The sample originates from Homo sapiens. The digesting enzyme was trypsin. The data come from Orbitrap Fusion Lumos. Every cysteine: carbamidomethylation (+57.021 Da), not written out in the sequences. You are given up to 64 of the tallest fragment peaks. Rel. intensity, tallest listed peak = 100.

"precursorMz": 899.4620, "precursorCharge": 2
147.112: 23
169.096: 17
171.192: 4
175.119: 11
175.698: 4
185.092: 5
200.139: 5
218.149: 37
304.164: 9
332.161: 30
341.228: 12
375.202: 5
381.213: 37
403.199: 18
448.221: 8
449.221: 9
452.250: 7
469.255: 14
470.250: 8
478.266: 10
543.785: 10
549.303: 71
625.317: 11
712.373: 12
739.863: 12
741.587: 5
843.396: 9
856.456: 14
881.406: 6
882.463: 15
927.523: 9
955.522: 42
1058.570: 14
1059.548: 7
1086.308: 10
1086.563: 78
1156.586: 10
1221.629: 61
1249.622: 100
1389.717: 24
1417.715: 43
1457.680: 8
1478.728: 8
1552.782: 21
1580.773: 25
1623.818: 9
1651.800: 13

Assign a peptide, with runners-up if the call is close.
AIRPTSETVMYPAYAK (99%)

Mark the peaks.
147.112 y1, 169.096 int(PA), 200.139 y2-H2O, 218.149 y2, 332.161 int(YPA), 341.228 b3, 381.213 y3, 403.199 int(PAYA), 452.250 y4, 469.255 b9-H2O^2, 478.266 b9^2, 543.785 b10^2, 549.303 y5, 625.317 b11^2, 712.373 y6, 843.396 y7, 856.456 b8, 927.523 a9, 955.522 b9, 1058.570 a10, 1086.563 b10, 1221.629 a11, 1249.622 b11, 1389.717 a13, 1417.715 b13, 1457.680 y13, 1552.782 a14, 1580.773 b14, 1623.818 a15, 1651.800 b15